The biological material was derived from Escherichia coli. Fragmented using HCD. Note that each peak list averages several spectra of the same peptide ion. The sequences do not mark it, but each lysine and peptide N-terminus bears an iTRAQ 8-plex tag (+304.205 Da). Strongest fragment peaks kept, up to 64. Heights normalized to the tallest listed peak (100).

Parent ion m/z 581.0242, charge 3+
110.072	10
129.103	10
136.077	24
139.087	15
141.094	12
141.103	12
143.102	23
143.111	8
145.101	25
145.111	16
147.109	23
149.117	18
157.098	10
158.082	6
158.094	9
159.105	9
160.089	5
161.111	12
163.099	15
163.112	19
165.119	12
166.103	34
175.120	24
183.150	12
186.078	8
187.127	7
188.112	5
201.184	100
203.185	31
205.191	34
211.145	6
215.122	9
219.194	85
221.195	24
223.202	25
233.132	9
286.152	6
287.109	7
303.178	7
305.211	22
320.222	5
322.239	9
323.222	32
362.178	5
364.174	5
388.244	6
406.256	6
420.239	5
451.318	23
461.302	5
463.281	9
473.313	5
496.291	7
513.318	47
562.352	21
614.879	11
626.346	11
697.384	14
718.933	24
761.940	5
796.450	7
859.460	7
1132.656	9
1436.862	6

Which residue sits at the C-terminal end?
Arginine, i.e. R.

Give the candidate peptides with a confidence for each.
TGYAVKPIAGR, confident

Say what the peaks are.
[(175.120, "y1"), (303.178, "y3"), (513.318, "y5"), (473.313, "y6^2"), (406.256, "b1"), (463.281, "b2"), (626.346, "b3"), (697.384, "b4"), (796.450, "b5"), (614.879, "b6^2"), (158.094, "y1-NH3"), (286.152, "y3-NH3"), (496.291, "y5-NH3"), (136.077, "imm(Y)"), (305.211, "whole tag")]

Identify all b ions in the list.
b1, b2, b3, b4, b5 and b6.

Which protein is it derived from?
Bifunctional glutathionylspermidine synthetase/amidase (gss, P0AES0), residues 528 to 538.